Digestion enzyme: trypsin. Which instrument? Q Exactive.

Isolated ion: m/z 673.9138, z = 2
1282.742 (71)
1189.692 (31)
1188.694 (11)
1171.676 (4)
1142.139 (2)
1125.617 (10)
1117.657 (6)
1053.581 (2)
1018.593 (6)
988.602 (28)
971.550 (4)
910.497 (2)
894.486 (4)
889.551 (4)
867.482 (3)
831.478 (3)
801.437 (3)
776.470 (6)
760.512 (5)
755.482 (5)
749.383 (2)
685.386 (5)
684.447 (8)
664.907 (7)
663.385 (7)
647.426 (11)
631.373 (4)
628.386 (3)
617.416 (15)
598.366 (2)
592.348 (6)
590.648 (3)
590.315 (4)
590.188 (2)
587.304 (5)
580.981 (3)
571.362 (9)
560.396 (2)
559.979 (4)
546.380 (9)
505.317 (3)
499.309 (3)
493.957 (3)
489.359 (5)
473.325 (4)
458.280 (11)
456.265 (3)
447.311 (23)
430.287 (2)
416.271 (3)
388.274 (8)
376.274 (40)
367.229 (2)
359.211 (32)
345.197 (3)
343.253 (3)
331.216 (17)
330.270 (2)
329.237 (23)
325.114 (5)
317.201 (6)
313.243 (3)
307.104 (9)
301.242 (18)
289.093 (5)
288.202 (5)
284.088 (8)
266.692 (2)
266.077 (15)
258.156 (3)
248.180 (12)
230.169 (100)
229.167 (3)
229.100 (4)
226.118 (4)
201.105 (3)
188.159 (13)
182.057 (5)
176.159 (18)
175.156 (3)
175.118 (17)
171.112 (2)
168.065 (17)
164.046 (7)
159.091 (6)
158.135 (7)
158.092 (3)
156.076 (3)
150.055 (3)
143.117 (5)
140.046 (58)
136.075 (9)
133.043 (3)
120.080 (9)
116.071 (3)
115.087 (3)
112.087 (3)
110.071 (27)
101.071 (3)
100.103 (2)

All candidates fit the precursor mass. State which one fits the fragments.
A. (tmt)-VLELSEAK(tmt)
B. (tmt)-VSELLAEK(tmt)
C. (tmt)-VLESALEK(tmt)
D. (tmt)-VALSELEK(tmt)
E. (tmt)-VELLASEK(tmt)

It's E: (tmt)-VELLASEK(tmt).

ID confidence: probable
Annotation: 230.169 [cleaved tag] | 376.274 [y1] | 329.237 [b1] | 301.242 [a1] | 458.280 [b2] | 571.362 [b3] | 684.447 [b4] | 663.385 [y4] | 664.907 [p-18^2] | 1018.593 [y7] | 592.348 [y3] | 776.470 [y5] | 755.482 [b5] | 889.551 [y6] | 971.550 [b7] | 505.317 [y2] | 430.287 [a2]